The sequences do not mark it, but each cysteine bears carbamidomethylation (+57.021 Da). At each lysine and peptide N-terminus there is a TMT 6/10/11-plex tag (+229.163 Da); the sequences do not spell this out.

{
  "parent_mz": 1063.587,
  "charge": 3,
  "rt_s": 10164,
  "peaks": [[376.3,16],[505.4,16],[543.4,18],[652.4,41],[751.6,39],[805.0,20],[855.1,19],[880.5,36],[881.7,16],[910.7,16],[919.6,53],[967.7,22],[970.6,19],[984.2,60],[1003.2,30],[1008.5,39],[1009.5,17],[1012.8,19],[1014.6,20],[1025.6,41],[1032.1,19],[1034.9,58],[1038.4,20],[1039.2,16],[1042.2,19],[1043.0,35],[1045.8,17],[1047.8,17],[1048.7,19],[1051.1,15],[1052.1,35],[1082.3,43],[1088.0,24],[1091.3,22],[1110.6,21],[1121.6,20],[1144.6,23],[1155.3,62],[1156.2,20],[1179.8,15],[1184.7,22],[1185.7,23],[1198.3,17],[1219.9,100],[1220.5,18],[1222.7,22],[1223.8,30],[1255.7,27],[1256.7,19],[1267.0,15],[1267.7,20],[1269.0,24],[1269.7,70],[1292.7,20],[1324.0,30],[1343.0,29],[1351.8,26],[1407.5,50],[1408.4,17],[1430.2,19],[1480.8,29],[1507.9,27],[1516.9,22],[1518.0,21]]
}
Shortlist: unassigned

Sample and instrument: The specimen is from Homo sapiens. Digest: trypsin. Instrument: Orbitrap Fusion Lumos (fragmentation by CID). Fragment tolerance: 0.5 m/z.